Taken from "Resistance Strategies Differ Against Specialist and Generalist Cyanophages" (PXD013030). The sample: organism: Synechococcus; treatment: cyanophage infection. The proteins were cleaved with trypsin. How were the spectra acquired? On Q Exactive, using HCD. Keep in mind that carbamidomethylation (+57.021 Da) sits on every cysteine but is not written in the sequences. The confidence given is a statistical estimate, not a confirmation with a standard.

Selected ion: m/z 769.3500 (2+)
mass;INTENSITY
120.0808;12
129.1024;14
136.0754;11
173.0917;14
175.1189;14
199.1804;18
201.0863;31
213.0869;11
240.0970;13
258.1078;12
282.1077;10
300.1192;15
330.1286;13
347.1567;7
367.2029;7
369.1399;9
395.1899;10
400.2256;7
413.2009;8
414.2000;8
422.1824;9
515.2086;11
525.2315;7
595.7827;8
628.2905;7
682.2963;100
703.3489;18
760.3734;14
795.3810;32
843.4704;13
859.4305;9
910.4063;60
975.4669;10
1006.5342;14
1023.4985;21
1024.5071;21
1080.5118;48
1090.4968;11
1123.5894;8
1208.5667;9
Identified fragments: y1 +R = 175.12; y3 +SC = 422.18; y5 +PY = 682.30; y6 +L = 795.38; y7 +D = 910.41; y8 +I = 1023.50; y9 +G = 1080.51; y10 +Q = 1208.57; b2 +AE = 201.09; b3 +E = 330.13; b5 +QG = 515.21; b6 +I = 628.29; y10-H2O++ = 595.78; a2 = 173.09; int EQ-H2O = 240.10; int EQ = 258.11; int QGID = 414.20; immonium Y = 136.08; y8 13C = 1024.51
Top candidate: AEEQGIDLPYSCR
Probability correct: 0.99
Not ruled out: none
Mods: only the fixed ones
Theoretical neutral mass: 1536.6879 Da
Mass error: -1.6 ppm
Neutral mass: 1536.685 Da